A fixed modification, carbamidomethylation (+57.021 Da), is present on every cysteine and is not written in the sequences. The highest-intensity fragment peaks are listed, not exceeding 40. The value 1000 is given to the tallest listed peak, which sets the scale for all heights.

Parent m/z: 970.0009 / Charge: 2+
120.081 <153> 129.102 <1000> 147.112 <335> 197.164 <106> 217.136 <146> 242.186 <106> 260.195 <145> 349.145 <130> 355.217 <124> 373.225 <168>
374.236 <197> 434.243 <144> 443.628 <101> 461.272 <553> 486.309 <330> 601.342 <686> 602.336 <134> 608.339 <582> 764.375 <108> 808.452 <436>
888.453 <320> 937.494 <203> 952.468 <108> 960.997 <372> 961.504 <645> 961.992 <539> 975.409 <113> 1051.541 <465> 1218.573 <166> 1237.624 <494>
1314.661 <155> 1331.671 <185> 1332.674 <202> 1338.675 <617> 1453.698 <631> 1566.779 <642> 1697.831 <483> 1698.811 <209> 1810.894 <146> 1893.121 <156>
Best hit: KLMLDTWNESIFSNIK (99%)
Chemical formula: C88H139N21O26S | Precursor mass error: -2.5 ppm | Explained intensity: 84% | From protein: Cullin-5 (CUL5, Q93034) | Taxon: Homo sapiens
Peaks accounted for:
120.081: imm(F)
129.102: y1-H2O
147.112: y1
242.186: b2
260.195: y2
355.217: b3-H2O
373.225: b3
374.236: y3
461.272: y4
486.309: b4
601.342: b5
608.339: y5
808.452: y7
888.453: b7
937.494: y8
960.997: prec-H2O 2+
961.504: prec-NH3 2+
1051.541: y9
1218.573: b10
1237.624: y10
1314.661: b11-NH3
1331.671: b11
1332.674: b11 isotope
1338.675: y11
1453.698: y12
1566.779: y13
1697.831: y14
1810.894: y15

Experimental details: Source organism: Homo sapiens. The digesting enzyme was trypsin. Note that fragmentation was by HCD.